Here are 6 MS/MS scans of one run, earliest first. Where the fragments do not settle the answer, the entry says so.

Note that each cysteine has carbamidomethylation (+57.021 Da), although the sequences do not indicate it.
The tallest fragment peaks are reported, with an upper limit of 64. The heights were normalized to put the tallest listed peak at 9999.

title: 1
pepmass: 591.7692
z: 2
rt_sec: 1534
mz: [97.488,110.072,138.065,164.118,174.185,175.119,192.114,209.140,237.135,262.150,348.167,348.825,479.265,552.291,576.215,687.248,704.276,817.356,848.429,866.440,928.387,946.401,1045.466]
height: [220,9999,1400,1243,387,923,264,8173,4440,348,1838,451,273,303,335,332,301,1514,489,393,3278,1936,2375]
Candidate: HVELQY(+79.97)ASR
Reliability: near certain
Mods: phosphorylation on Y6; Chemical formula: C48H76N15O18P
Matched peaks: 110.072 immonium H, 175.119 y1, 209.140 a2, 237.135 b2, 262.150 y2, 348.167 b3-H2O, 479.265 b4, 576.215 y4, 687.248 y5-NH3, 704.276 y5, 817.356 y6, 928.387 y7-H2O, 946.401 y7, 1045.466 y8

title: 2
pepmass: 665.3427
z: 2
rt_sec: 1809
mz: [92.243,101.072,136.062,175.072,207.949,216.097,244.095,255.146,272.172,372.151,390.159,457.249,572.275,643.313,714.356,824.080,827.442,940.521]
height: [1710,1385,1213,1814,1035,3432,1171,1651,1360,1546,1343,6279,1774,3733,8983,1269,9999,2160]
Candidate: SSSQILAADGQPR
Reliability: near certain
Mods: none; Chemical formula: C54H92N18O21
Matched peaks: 101.072 immonium Q, 175.072 b2, 216.097 int(SQ), 244.095 b3-H2O, 255.146 y2-NH3, 272.172 y2, 372.151 b4-H2O, 390.159 b4, 457.249 y4, 572.275 y5, 643.313 y6, 714.356 y7, 827.442 y8, 940.521 y9

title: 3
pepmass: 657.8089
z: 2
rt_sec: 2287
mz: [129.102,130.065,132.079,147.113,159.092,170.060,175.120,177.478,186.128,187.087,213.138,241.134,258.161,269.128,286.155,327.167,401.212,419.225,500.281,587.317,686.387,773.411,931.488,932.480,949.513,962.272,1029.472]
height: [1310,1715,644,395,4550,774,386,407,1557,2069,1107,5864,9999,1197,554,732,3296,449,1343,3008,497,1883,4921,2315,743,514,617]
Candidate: WVSASVSVGS(+79.97)QK
Reliability: toss-up
Alternatives: WVSASVS(+79.97)VGSQK (long shot)
The peaks do not settle the modification site.
Matched peaks for the leading candidate: 129.102 y1-H2O, 147.113 y1, 159.092 immonium W, 258.161 a2, 286.155 b2, 401.212 y4-H3PO4, 500.281 y5-H3PO4, 587.317 y6-H3PO4, 686.387 y7-H3PO4, 773.411 y8-H3PO4, 931.488 y10-H3PO4, 1029.472 y10

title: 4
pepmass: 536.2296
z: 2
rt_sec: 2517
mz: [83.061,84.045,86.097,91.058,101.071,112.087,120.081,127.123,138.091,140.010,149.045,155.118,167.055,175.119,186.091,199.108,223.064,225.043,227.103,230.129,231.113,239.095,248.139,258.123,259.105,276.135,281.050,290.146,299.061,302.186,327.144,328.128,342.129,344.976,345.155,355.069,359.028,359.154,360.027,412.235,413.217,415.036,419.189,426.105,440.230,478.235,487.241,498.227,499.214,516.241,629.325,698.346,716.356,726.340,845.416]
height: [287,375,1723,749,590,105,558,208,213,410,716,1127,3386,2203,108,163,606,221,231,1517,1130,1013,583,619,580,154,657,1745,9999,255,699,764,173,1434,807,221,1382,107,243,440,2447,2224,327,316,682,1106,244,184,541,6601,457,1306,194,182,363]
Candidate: QFS(+79.97)IPEDR
Reliability: near certain
Mods: phosphorylation on S3; Chemical formula: C43H67N12O18P; Protein match: Universal stress protein F (uspF, A0A377WHB3); Location: 78-85; Taxon: Klebsiella pneumoniae
Matched peaks: 84.045 immonium E-H2O, 86.097 immonium L/I, 101.071 a1, 112.087 immonium R-NH3, 120.081 immonium F, 175.119 y1, 248.139 a2, 258.123 b2-H2O, 259.105 b2-NH3, 276.135 b2, 290.146 y2, 342.129 int(PED), 345.155 b3-H3PO4, 419.189 y3, 426.105 b3-NH3, 487.241 p-H3PO4^2+, 498.227 y4-H2O, 499.214 y4-NH3, 516.241 y4, 629.325 y5, 698.346 y6-H3PO4, 845.416 y7-H3PO4

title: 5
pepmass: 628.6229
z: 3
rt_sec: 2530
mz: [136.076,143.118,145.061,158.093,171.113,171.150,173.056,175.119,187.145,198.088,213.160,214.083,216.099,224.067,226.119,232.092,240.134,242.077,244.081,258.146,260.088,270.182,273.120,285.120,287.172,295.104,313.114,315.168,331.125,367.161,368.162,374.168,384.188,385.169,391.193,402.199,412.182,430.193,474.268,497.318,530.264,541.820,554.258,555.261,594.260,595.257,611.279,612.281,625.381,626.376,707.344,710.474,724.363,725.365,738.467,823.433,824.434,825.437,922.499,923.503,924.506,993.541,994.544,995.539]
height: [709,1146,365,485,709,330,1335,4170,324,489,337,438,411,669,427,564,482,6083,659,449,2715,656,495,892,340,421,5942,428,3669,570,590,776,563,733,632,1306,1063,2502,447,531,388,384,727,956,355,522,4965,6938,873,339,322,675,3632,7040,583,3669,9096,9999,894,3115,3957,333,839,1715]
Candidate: GITINTSHVEY(+79.97)DTPTR
Reliability: likely
Matched peaks: 136.076 immonium Y, 143.118 a2, 158.093 y1-NH3, 171.113 b2, 175.119 y1, 474.268 y4, 824.434 b8, 923.503 b9

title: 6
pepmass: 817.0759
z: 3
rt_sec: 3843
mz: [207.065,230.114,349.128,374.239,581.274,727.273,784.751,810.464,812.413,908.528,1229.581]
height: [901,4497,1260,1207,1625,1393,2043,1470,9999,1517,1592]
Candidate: KGGPLADGIVITPS(+79.97)HNPPEDGGIK
Reliability: toss-up
Alternatives: KGGPLADGIVIT(+79.97)PSHNPPEDGGIK (long shot)
The peaks do not settle the modification site.
Matched peaks for the leading candidate: 374.239 y4, 812.413 y8, 908.528 b10, 1229.581 y12-H3PO4

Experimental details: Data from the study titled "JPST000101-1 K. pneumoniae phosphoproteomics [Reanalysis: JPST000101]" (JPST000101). The specimen is from Klebsiella pneumoniae. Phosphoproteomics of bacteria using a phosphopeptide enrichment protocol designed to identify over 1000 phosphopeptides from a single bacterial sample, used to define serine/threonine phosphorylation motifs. Recorded for this sample: extract: phosphopeptide enrichment. The digesting enzyme was trypsin. These spectra were measured on TripleTOF 5600.